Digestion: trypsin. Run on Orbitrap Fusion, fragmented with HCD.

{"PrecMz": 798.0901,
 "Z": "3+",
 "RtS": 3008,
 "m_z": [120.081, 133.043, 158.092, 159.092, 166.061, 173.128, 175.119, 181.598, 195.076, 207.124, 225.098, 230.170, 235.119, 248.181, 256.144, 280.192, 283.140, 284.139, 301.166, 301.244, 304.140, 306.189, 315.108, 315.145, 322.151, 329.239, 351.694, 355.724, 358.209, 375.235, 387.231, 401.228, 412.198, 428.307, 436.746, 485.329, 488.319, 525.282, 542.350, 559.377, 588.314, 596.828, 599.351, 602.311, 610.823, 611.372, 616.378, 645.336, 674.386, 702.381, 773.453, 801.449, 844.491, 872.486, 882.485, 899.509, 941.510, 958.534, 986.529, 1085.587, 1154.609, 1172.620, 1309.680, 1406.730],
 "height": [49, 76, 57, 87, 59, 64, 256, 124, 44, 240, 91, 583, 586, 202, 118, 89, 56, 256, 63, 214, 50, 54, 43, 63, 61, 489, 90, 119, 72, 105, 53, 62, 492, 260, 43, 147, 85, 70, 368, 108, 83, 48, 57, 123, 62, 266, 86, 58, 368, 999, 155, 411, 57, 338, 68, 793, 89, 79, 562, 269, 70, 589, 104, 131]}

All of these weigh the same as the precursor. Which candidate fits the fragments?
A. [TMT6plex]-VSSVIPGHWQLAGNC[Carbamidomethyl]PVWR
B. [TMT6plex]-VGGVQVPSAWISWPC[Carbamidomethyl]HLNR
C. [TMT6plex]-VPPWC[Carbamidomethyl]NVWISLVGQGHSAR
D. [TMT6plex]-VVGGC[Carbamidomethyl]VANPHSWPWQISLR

D, i.e. [TMT6plex]-VVGGC[Carbamidomethyl]VANPHSWPWQISLR.

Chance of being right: 99%
Peak identities: y(1) at 175.12, y(3) at 375.24, y(4) at 488.32, y(5) at 616.38, y(7) at 899.51, y(8) at 1085.59, y(9) at 1172.62, y(10) at 1309.68, y(11) at 1406.73, b(1) at 329.24, b(2) at 428.31, b(3) at 485.33, b(4) at 542.35, b(5) at 702.38, b(6) at 801.45, b(7) at 872.49, b(8) at 986.53, b(10)++ at 610.82, y(1)-NH3 at 158.09, y(3)-NH3 at 358.21, y(5)-NH3 at 599.35, y(7)-NH3 at 882.49, y(9)-H2O at 1154.61, b(10)-NH3++ at 602.31, b(11)-H2O++ at 645.34, a(1) at 301.24, a(5) at 674.39, a(6) at 773.45, a(7) at 844.49, a(8) at 958.53, int PH-CO at 207.12, int HS at 225.10, int PH at 235.12, int WP-CO at 256.14, int ANP at 283.14, int WP at 284.14, int PHS-H2O at 304.14, int WQ at 315.15, int PHS at 322.15, int PWQ at 412.20, int PWQI at 525.28, C(cam) immonium at 133.04, W immonium at 159.09, whole tag at 230.17